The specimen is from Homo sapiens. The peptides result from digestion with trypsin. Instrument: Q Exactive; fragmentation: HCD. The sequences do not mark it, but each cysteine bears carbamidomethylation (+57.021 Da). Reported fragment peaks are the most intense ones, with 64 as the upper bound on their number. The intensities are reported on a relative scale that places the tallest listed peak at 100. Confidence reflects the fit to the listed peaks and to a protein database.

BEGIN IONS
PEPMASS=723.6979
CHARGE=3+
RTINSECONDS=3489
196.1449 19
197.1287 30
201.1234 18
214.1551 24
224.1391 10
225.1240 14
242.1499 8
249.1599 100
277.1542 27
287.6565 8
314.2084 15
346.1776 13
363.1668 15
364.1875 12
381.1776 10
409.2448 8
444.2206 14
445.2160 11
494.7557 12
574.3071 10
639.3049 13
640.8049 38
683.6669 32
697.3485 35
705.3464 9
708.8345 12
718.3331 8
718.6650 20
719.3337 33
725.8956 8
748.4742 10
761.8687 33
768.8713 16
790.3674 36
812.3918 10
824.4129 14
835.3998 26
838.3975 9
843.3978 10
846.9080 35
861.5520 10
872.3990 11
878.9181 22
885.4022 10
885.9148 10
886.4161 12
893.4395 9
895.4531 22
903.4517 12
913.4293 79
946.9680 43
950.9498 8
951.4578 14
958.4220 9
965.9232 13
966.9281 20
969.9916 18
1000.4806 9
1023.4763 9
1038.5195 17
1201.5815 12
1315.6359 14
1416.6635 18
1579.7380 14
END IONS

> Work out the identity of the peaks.
ion	m/z
y3+	409.2448
y5+	639.3049
y7+	824.4129
y8+	895.4531
y9+	1038.5195
y10+	1201.5815
y11+	1315.6359
y12+	1416.6635
y12++	708.8345
y13+	1579.7380
y13++	790.3674
y14++	846.9080
y15++	903.4517
y16++	946.9680
b2+	277.1542
b3+	364.1875
y14-NH3++	838.3975
b3-H2O+	346.1776
b15-NH3++	872.3990
a2+	249.1599
ISL internal	314.2084

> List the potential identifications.
YISLIYTNYE[Methyl]AGKDDYVK (prob. 0.90)

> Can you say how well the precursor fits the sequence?
The theoretical value, m/z 723.6965, yields a relative error of +1.9 ppm.